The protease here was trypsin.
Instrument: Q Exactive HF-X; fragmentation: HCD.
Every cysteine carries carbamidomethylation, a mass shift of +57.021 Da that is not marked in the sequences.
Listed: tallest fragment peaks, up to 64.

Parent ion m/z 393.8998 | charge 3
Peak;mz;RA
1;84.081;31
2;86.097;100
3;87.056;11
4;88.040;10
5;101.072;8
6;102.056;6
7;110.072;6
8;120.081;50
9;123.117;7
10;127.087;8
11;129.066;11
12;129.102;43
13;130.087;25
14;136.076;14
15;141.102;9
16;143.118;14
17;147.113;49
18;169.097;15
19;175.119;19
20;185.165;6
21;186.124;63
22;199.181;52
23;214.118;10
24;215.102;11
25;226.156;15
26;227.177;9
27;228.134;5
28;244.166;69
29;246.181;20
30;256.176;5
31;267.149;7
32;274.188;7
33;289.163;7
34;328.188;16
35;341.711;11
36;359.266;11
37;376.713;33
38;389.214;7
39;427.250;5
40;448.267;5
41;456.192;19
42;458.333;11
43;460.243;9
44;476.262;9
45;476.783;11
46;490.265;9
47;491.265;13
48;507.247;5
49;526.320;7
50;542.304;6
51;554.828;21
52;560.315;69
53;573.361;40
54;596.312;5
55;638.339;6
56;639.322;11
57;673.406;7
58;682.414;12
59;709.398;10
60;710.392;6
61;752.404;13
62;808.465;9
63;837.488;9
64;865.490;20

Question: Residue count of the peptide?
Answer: Residues: 11.

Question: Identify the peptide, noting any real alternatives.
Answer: AGVNRPDLLPK
Certainty: secure

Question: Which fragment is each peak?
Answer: [(84.08, "imm K-NH3"), (86.10, "imm L/I"), (87.06, "imm N"), (88.04, "imm D"), (101.07, "a2"), (129.07, "b2"), (129.10, "y1-H2O"), (130.09, "y1-NH3"), (147.11, "y1"), (226.16, "y2-H2O"), (228.13, "b3"), (244.17, "y2"), (289.16, "b6-H2O^2+"), (341.71, "y6^2+"), (476.78, "y8^2+"), (526.32, "y9^2+"), (554.83, "y10^2+"), (682.41, "y6")]

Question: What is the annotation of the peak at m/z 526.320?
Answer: The m/z 526.320 peak is y9^2+, meaning the last 9 residues (VNRPDLLPK), charge 2+.

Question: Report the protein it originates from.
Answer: Thylakoid lumen 15.0 kDa protein (oec?, D8LD75), residues 100 to 110.

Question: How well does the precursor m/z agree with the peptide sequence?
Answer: Calc. m/z 393.8997, error +0.4 ppm.

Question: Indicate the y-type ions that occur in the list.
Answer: y1, y2, y6, y8, y9 and y10.